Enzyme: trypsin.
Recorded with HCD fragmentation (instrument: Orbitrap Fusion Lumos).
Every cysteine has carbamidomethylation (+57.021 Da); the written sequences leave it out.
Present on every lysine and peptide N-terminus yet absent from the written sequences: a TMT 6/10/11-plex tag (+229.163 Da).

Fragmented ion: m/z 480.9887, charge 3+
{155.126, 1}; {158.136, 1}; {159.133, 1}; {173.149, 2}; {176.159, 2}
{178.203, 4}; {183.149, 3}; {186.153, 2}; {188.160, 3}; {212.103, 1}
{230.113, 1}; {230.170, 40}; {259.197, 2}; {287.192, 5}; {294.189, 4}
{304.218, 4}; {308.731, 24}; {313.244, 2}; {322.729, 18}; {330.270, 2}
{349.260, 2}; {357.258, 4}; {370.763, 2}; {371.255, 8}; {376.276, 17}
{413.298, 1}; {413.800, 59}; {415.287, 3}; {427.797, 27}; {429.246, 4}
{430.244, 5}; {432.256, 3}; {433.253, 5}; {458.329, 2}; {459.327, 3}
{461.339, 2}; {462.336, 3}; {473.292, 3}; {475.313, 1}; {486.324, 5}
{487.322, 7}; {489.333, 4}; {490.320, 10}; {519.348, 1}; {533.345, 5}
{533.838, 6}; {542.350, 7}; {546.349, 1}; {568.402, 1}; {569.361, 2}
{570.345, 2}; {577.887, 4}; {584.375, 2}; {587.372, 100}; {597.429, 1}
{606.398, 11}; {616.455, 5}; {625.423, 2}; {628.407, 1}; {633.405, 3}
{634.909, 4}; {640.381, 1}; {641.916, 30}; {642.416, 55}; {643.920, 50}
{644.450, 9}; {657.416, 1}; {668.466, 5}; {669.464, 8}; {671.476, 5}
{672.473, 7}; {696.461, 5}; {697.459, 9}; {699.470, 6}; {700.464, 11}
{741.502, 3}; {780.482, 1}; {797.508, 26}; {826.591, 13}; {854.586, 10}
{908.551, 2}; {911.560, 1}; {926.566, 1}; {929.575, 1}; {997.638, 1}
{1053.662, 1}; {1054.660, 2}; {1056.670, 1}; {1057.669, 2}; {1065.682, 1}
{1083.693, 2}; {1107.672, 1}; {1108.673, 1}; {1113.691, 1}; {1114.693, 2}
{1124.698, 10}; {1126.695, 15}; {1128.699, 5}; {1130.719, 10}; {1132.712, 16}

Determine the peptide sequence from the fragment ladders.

Precursor: m/z 480.9887; charge: 3+; neutral mass: 1439.944 Da.

Stepping through the y ions from the C-terminus, beginning from water plus a proton (19.018):
y1 376.276: +357.258 = K(+229.16)
y2 490.320: +114.044 = N
y3 587.372: +97.052 = P
y5 797.508: +210.136 = maybe L/I + P; order not shown
From the final y ion to the full peptide (MH+): 643.44 = maybe G + K(+229.16), after taking off the terminal +229.16; order not shown

In the b series, reading runs from the N-terminus and begins at a proton (1.007):
b1 287.192: +286.185 = G with the terminal +229.16
b2 644.450: +357.258 = K(+229.16)
b3 741.502: +97.052 = P
b4 854.586: +113.084 = L/I
b6 1065.682: +211.096 = maybe N + P; order not shown
The last b ion falls 357.26 short of MH+ minus water, which corresponds to K(+229.16)

matched_peptide = GKPIPNK; calculated_mass = 1439.943 Da. The ladders do not distinguish L from I.

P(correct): 99%
Assignments: 230.170: intact tag, 259.197: a1, 287.192: b1, 294.189: y3++, 322.729: b2++, 371.255: b3++, 376.276: y1, 427.797: b4++, 473.292: y2-NH3, 475.313: p-NH3+++, 490.320: y2, 533.345: b6++, 568.402: int(KPI), 569.361: y3-H2O, 570.345: y3-NH3, 577.887: y6++, 587.372: y3, 616.455: a2, 644.450: b2, 741.502: b3, 780.482: y5-NH3, 797.508: y5, 826.591: a4, 854.586: b4, 1065.682: b6